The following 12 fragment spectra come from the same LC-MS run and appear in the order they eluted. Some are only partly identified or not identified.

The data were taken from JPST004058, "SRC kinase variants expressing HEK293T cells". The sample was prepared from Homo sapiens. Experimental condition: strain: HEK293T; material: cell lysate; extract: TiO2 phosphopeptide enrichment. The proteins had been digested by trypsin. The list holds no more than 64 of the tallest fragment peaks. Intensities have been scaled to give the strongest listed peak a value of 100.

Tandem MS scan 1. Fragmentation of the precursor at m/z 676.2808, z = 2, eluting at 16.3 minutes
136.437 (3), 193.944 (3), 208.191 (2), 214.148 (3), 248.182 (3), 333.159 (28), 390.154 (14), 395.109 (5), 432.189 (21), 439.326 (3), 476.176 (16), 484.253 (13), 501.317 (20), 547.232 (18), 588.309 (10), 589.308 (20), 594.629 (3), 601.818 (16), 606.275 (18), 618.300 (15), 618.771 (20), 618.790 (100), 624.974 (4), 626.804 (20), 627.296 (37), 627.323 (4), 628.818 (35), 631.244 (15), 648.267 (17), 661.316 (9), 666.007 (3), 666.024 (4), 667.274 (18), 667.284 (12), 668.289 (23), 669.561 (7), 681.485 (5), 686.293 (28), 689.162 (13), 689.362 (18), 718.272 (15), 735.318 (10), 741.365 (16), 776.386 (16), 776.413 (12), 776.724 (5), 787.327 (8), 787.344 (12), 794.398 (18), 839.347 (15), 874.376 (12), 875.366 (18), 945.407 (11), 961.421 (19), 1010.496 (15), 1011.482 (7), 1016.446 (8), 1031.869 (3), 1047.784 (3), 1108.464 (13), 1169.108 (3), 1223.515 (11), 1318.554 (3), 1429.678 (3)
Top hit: QDYASTSASVS(ph)R - tentative or QDYASTSAS(ph)VSR - doubtful or QDYASTS(ph)ASVSR - doubtful
The site of the modification is ambiguous.
Protein match: SLAIN motif-containing protein 1 (SLAIN1, Q8ND83)
Position in protein: 287-298
Ion assignments (best match): 588.309: y6-H3PO4, 627.296: precursor-H3PO4++, 648.267: b6-H2O, 667.274: precursor-H2O++, 668.289: y6-H2O, 686.293: y6, 689.362: y7-H3PO4, 776.386: y8-H3PO4, 787.327: y7, 874.376: y8, 945.407: y9, 1010.496: y10-H3PO4, 1108.464: y10, 1223.515: y11

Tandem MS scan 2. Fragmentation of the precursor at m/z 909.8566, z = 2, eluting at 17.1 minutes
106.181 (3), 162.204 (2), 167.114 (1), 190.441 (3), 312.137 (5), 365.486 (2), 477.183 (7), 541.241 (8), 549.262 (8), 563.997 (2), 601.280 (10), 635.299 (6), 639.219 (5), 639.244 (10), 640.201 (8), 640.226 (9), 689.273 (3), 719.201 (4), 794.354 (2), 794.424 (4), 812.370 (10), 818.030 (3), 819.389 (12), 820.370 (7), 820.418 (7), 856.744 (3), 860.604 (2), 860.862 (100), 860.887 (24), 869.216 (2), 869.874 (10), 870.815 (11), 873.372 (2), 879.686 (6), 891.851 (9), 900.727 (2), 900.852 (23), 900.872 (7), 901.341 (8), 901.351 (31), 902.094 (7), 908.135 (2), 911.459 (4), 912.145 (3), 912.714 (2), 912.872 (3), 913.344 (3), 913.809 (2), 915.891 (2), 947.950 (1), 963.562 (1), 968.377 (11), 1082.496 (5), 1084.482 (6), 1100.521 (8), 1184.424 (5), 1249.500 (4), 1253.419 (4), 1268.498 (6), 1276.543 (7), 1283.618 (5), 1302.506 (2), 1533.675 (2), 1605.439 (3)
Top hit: RNSNS(ph)PPS(ph)PSSMNQR - tentative or RNS(ph)NS(ph)PPSPSSMNQR - doubtful or RNS(ph)NSPPS(ph)PSSMNQR - doubtful
The site of the modification is ambiguous.
Protein match: Interferon regulatory factor 2-binding protein 2 (IRF2BP2, Q7Z5L9)
Position in protein: 453-467
Ion assignments (best match): 541.241: b5-H3PO4, 635.299: y5, 639.219: b5, 819.389: y7, 860.862: precursor-H3PO4++, 900.852: precursor-H2O++, 901.341: precursor-NH3++, 901.351: precursor-H2O++ M+1, 968.377: y8-H2O, 1082.496: y10-H3PO4, 1184.424: b10, 1249.500: y11-H3PO4, 1253.419: b11-H2O

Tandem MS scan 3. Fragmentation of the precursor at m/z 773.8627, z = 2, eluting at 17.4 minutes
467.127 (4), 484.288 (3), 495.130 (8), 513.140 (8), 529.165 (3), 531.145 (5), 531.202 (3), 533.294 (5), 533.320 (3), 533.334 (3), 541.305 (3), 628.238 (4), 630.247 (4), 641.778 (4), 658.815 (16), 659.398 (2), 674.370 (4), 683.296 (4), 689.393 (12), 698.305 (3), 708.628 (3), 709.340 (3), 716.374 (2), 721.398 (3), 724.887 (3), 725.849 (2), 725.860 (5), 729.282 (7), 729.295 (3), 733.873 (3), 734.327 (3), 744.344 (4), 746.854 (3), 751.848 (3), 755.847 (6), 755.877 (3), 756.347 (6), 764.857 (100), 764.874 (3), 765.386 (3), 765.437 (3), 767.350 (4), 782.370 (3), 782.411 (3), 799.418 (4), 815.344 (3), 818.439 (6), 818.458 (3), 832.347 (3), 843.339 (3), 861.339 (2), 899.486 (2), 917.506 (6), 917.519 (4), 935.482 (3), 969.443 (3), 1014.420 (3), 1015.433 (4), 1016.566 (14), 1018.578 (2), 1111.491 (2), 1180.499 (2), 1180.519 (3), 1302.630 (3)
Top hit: ETGY(ph)VVERPSTTK - confident
Mods: phosphorylation on Y4
Formula: C63H104N17O26P
Protein match: Bcl-2-associated transcription factor 1 (BCLAF1, Q9NYF8)
Position in protein: 463-475
Ion assignments: 484.288: VVER internal, 513.140: b4-H2O, 531.145: b4, 533.294: y5, 641.778: b11-NH3++, 658.815: y11++, 689.393: y6, 709.340: y12++, 724.887: precursor-H3PO4++, 729.282: b6, 764.857: precursor-H2O++, 818.439: y7, 899.486: y8-H2O, 917.506: y8, 1014.420: b8, 1016.566: y9, 1111.491: b9, 1180.499: b10-H2O

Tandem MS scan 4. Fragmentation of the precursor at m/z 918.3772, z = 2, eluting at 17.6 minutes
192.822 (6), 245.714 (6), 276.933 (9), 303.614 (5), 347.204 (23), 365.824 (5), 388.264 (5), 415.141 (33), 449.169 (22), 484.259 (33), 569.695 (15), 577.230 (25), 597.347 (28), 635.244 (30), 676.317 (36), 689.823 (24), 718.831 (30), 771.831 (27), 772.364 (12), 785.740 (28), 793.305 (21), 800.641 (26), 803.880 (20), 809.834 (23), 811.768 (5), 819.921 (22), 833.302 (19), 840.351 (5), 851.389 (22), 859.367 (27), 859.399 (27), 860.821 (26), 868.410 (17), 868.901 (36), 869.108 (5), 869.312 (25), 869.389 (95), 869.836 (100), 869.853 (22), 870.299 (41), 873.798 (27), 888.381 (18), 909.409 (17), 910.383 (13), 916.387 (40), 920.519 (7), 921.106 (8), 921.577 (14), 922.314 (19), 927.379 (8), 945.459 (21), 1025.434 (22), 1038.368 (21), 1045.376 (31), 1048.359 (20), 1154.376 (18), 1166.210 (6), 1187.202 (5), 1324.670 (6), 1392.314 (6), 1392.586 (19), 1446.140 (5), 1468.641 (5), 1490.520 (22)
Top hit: AGYSTDESSSSS(ph)LHATR - tentative or AGYSTDESSSS(ph)SLHATR - doubtful or AGYSTDESSS(ph)SSLHATR - doubtful or AGYSTDESS(ph)SSSLHATR - doubtful
The site of the modification is ambiguous.
Protein match: RNA-binding protein FXR2 (FXR2, P51116)
Position in protein: 407-423
Ion assignments (best match): 347.204: y3, 484.259: y4, 577.230: b6-H2O, 597.347: y5, 793.305: b8-H2O, 851.389: y7, 869.389: precursor-H3PO4++, 1025.434: y9

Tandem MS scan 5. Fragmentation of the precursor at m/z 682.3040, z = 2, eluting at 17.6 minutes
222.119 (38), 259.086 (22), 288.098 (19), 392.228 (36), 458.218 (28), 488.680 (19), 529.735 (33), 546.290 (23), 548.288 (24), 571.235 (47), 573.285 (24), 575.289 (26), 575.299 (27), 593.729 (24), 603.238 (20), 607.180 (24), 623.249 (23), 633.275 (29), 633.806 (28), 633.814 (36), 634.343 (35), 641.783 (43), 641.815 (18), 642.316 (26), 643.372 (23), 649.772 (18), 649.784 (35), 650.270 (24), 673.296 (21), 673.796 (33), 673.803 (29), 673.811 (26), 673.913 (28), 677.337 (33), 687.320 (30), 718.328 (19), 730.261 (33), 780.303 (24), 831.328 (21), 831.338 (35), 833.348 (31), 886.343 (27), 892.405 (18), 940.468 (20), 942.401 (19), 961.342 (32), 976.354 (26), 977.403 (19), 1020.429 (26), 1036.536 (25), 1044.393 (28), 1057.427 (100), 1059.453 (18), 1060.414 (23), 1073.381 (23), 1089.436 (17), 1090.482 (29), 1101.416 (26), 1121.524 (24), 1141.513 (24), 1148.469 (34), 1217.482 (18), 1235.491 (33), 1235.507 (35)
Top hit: KSEEVY(ph)C(cam)LQK - fairly confident
Mods: phosphorylation on Y6 and carbamidomethylation on C7
Formula: C55H91N14O22PS
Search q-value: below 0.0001
Protein match: Coiled-coil domain-containing protein 18 (CCDC18, Q5T9S5)
Position in protein: 760-769
Ion assignments: 488.680: b7++, 548.288: y4, 573.285: b5, 673.296: precursor-H2O++, 673.796: precursor-NH3++, 673.803: precursor-H2O++ M+1, 976.354: b7, 1089.436: b8, 1148.469: y8, 1217.482: b9, 1235.507: y9

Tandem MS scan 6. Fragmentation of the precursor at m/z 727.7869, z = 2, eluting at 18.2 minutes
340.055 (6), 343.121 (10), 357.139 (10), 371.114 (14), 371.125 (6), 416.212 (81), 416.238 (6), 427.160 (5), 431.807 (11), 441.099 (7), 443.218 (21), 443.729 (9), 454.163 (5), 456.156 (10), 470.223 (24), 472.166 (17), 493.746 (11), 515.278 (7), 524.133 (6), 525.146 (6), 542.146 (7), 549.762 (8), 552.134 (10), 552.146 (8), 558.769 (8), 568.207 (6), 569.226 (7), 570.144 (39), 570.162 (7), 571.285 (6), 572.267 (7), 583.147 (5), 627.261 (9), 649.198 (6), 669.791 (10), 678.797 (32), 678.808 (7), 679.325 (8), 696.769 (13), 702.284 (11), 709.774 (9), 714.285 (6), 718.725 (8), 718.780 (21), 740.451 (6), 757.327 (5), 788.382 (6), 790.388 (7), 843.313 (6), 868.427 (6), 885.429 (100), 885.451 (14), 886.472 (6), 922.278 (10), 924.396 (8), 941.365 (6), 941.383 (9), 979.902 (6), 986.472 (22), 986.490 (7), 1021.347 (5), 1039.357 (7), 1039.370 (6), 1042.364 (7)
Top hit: S(ph)GDETPGSEVPGDK - fairly confident
Mods: phosphorylation on S1
Formula: C55H88N15O29P
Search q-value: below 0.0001
Protein match: Heterogeneous nuclear ribonucleoprotein U-like protein 2 (HNRNPUL2, Q1KMD3)
Position in protein: 161-174
Ion assignments: 340.055: b3, 371.125: b4-H3PO4, 416.212: y4, 443.218: y9++, 470.223: PGSEV internal, 472.166: b5-H3PO4, 493.746: y10++, 515.278: y5, 542.146: a5, 552.134: b5-H2O, 569.226: b6-H3PO4, 570.144: b5, 649.198: b6-H2O, 678.797: precursor-H3PO4++, 718.780: precursor-H2O++, 788.382: y8, 885.429: y9, 922.278: b9-H2O, 941.383: b10-H3PO4, 986.472: y10, 1021.347: b10-H2O, 1039.357: b10

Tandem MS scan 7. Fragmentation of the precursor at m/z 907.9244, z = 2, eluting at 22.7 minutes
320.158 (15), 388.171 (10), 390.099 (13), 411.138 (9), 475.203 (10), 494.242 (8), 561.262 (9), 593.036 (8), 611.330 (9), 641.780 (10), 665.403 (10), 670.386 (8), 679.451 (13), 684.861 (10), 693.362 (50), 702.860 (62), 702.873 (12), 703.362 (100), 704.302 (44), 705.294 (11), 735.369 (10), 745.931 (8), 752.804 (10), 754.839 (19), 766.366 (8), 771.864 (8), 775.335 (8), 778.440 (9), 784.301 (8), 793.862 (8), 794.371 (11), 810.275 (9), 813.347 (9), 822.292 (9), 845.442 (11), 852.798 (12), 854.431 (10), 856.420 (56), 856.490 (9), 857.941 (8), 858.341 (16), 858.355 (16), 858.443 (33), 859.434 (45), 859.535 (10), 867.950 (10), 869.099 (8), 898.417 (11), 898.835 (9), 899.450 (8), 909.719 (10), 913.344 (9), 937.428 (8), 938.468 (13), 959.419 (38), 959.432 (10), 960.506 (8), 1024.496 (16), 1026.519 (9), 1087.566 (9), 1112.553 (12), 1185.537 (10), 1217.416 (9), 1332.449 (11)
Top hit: T(ph)QTPPVSPAPQPTEER - tentative or TQT(ph)PPVSPAPQPTEER - tentative
The site of the modification is ambiguous.
Protein match: Src substrate cortactin (CTTN, Q14247)
Position in protein: 399-414
Ion assignments (best match): 693.362: b7-H3PO4, 702.860: y13++, 703.362: y13++ M+1, 704.302: b6, 856.420: y7, 959.419: b9, 1024.496: y9

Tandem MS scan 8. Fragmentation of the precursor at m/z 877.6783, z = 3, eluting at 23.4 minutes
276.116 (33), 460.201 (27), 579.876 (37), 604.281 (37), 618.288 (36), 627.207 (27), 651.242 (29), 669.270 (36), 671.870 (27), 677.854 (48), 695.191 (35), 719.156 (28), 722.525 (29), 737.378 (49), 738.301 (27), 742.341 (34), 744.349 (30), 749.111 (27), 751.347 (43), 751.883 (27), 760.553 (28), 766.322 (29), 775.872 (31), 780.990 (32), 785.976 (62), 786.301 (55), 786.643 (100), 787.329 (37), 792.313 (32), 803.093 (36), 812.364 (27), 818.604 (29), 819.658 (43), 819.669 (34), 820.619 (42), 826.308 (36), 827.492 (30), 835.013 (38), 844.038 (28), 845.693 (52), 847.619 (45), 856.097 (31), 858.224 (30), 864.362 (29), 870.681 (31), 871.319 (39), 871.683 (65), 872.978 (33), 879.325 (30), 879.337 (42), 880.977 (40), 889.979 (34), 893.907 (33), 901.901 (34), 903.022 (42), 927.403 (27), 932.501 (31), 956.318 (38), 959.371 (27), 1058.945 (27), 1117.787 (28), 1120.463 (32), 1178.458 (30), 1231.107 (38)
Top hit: none found

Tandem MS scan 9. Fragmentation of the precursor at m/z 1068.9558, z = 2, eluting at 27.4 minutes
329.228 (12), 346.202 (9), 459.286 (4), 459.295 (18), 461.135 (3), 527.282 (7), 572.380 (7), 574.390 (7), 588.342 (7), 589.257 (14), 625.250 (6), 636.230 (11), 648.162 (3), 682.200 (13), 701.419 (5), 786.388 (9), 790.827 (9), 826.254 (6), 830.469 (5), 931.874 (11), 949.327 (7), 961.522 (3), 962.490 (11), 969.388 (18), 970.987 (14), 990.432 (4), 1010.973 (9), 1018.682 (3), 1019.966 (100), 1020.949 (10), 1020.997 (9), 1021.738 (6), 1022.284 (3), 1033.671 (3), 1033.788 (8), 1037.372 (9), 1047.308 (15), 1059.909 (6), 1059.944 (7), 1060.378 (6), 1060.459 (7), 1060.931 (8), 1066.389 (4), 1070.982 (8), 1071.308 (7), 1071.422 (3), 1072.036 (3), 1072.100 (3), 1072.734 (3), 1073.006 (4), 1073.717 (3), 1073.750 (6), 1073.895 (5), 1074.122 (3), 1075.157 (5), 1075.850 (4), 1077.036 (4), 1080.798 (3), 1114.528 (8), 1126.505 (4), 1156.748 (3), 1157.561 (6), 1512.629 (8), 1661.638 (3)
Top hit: SLKES(ph)EQES(ph)EEEILAQK - tentative or S(ph)LKESEQES(ph)EEEILAQK - tentative
The site of the modification is ambiguous.
Protein match: HIRA-interacting protein 3 (HIRIP3, Q9BW71)
Position in protein: 219-235
Ion assignments (best match): 346.202: y3, 459.295: y4, 527.282: b5-H3PO4, 572.380: y5, 625.250: b5, 701.419: y6, 790.827: b13-H3PO4++, 830.469: y7, 931.874: b15++, 1019.966: precursor-H3PO4++, 1059.944: precursor-H2O++, 1060.459: precursor-NH3++, 1126.505: y9, 1157.561: y10-H3PO4, 1512.629: y12, 1661.638: y13-H2O

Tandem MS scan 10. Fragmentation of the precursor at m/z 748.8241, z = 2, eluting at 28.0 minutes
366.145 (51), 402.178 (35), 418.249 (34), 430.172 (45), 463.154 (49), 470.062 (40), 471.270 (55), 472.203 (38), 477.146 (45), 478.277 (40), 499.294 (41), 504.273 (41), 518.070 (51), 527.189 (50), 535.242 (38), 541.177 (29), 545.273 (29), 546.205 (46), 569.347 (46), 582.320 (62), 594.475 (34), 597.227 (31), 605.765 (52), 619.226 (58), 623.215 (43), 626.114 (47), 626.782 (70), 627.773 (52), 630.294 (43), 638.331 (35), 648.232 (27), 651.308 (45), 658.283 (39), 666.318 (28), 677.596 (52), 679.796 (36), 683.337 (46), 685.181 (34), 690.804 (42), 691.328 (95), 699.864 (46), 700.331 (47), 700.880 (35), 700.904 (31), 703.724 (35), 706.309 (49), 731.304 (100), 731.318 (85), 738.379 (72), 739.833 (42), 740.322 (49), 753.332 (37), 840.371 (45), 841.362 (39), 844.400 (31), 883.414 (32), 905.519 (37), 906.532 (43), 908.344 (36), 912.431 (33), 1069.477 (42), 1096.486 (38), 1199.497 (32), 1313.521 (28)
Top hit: QGT(ph)QYTFSSIER - doubtful or QGTQY(ph)TFSSIER - doubtful
The site of the modification is ambiguous.
Ion assignments (best match): 477.146: b4-H2O, 504.273: y4, 738.379: y6, 739.833: precursor-H2O++, 740.322: precursor-NH3++

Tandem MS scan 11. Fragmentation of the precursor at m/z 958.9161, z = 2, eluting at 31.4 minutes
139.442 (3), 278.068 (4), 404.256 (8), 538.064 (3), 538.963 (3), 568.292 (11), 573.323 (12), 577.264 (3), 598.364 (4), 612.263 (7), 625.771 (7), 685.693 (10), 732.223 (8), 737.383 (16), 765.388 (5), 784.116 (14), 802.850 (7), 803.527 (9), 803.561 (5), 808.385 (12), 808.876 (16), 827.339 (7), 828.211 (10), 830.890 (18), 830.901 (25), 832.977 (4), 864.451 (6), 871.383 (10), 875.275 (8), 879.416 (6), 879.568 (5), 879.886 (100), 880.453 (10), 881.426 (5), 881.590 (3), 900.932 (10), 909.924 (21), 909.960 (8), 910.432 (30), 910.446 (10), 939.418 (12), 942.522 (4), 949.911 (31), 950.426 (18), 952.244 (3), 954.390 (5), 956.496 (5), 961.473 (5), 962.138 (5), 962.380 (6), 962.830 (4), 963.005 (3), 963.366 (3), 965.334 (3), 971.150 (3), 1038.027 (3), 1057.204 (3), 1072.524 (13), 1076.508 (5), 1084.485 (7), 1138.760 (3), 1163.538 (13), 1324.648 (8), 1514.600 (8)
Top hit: GTPGPDSSGS(ph)LGSGEFTGVK - tentative or GTPGPDSS(ph)GSLGSGEFTGVK - doubtful or GTPGPDSSGSLGS(ph)GEFTGVK - doubtful
The site of the modification is ambiguous.
Protein match: Epidermal growth factor receptor substrate 15-like 1 (EPS15L1, Q9UBC2)
Position in protein: 365-384
Ion assignments (best match): 404.256: y4, 612.263: b7, 737.383: y7, 802.850: y16++, 830.890: y18-H3PO4++, 871.383: y18-NH3++, 879.886: y18++, 881.426: y9, 909.924: precursor-H3PO4++, 910.432: precursor-H3PO4++ M+1, 949.911: precursor-H2O++

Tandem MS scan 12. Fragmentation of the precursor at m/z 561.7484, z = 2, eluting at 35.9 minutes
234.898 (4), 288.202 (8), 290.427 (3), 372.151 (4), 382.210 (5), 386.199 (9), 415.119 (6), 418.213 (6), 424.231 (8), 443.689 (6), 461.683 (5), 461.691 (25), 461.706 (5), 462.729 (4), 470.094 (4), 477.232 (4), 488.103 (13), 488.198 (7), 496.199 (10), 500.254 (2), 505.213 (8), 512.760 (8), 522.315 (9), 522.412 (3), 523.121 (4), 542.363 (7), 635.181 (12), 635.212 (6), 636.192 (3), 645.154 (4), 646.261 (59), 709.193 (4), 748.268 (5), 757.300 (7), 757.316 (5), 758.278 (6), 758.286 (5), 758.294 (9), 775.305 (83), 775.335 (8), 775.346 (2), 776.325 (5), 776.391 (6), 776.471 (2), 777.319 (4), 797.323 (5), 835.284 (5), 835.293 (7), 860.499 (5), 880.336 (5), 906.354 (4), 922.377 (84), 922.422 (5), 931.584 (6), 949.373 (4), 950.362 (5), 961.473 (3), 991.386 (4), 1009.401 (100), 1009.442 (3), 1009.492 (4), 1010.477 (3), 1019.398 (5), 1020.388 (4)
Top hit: ISFEY(ph)DLR - confident
Mods: phosphorylation on Y5
Formula: C48H72N11O18P
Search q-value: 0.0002
Protein match: Cell division control protein 45 homolog (CDC45, O75419)
Position in protein: 270-277
Ion assignments: 288.202: y2, 386.199: y3-NH3, 461.691: y6++, 477.232: b4, 496.199: y7-H2O++, 505.213: y7++, 512.760: precursor-H3PO4++, 646.261: y4, 757.300: y5-H2O, 758.278: y5-NH3, 775.305: y5, 835.293: b6, 922.377: y6, 991.386: y7-H2O, 1009.401: y7